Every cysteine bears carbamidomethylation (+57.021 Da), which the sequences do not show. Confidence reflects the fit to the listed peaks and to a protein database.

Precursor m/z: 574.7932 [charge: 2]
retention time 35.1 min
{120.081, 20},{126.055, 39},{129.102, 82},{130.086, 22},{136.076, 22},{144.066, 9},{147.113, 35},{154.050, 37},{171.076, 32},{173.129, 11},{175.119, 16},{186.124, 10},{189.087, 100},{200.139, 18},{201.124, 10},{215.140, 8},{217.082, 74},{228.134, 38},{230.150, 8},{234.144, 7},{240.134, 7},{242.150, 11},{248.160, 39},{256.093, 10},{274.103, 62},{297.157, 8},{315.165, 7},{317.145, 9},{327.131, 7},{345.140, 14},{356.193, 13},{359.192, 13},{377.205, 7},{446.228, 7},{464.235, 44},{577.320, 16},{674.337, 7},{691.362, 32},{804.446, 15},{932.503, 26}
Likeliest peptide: SEGAINISETK [0.99]
Calculated monoisotopic mass: 1147.5721 Da; Cleavages seen: 9 of 10; From protein: Alpha-2-macroglobulin family protein (TDE_2137, Q73KT0); Position in protein: 1264-1274; Order not fixed by the main ion series: S1-E2
Assignments:
  189.09 a2
  129.10 y1-H2O
  217.08 b2
  274.10 b3
  464.24 y4
  248.16 y2
  228.13 internal IN
  147.11 y1
  691.36 y6
  932.50 y9
  130.09 y1-NH3
  200.14 internal IN-CO
  577.32 y5
  804.45 y7
  345.14 b4
  359.19 y3-H2O
  356.19 internal GAIN
  173.13 internal IS-CO
  242.15 internal GAI
  256.09 b3-H2O
  201.12 internal IS
  317.15 a4
  297.16 internal NIS-H2O
  230.15 y2-H2O
  327.13 b4-H2O
  377.21 y3
  674.34 y6-NH3
  446.23 y4-H2O
  315.17 internal NIS

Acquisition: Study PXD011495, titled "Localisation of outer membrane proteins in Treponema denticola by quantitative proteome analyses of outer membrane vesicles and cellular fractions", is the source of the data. The origin of the sample is Treponema denticola ATCC 35405. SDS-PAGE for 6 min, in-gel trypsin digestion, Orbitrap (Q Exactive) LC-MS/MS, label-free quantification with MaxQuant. Recorded for this sample: strain: ATCC 35405. Protease: trypsin. Instrument for these spectra: Q Exactive.